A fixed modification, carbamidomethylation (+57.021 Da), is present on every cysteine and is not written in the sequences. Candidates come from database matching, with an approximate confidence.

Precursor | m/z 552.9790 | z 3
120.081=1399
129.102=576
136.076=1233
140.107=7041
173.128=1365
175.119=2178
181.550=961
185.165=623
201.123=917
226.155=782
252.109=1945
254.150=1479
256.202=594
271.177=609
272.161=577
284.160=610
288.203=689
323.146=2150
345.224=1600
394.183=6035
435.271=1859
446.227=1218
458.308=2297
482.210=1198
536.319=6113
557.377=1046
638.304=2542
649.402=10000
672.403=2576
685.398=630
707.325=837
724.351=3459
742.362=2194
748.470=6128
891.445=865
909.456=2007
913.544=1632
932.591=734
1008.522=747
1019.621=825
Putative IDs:
- NHAAPFSK[Propionyl]VLTFLR (probable, 90%)
Precursor mass error: +0.2 ppm | Bonds covered: 11 of 13 | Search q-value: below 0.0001 | From protein: Heat shock protein 105 kDa (HSPH1, Q92598) | Location: 423-436 | Precursor neutral mass: 1655.915 Da | Stretches of unproven order: N1-H2, P5-F6
Fragment assignments: y5 (649.402) | y6 (748.470) | y4 (536.319) | b4 (394.183) | b6 (638.304) | y1 (175.119) | b3 (323.146) | b8 (909.456) | b2 (252.109) | y3 (435.271) | int(SK[Propionyl]-H2O) (254.150) | imm. F (120.081) | b8-H2O++ (446.227) | b8-H2O (891.445) | b7-H2O (707.325) | y8 (1019.621) | b9 (1008.522) | y7 (932.591) | y2 (288.203) | y2-NH3 (271.177) | int(SK[Propionyl]) (272.161)

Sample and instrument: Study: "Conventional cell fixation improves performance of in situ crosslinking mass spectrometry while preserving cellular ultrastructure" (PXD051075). Organisms in this study: Escherichia coli and Homo sapiens. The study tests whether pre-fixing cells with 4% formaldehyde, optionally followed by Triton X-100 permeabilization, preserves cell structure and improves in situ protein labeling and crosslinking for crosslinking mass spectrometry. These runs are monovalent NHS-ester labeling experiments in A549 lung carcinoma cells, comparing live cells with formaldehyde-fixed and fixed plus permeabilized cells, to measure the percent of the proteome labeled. Conditions of this sample: strain: A549; material: cells; treatment: no fixation; dose: 1 mM labeling reagent; time: 30 min labeling; medium: Ham's F-12K with 10% FBS. enzyme=trypsin. For these measurements the instrument was Orbitrap Eclipse and fragmentation was done by HCD.